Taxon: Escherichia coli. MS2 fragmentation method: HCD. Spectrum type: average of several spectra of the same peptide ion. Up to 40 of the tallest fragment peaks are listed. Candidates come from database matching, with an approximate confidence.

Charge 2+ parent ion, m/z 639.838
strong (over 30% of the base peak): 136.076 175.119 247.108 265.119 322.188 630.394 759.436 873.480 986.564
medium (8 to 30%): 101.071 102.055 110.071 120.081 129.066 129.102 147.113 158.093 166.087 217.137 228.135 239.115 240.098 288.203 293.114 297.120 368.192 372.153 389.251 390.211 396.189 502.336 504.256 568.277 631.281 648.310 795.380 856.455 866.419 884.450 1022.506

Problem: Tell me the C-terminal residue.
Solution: That is arginine (R).

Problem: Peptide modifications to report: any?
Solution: No, there is none to report.

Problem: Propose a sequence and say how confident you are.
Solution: EYLNEQITLR, 99%

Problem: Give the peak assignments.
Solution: 175.119 is y1, 288.203 is y2, 389.251 is y3, 502.336 is y4, 630.394 is y5, 759.436 is y6, 873.480 is y7, 986.564 is y8, 293.114 is b2, 158.093 is y1-NH3, 856.455 is y7-NH3, 102.055 is a1, 265.119 is a2, 228.135 is int. LN, 372.153 is int. NEQ, 101.071 is imm. Q, 136.076 is imm. Y

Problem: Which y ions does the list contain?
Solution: y1, y2, y3, y4, y5, y6, y7 and y8.

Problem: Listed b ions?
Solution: b2.

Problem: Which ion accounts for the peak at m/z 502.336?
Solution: The m/z 502.336 peak is y4, meaning the last 4 residues (ITLR), charge 1+.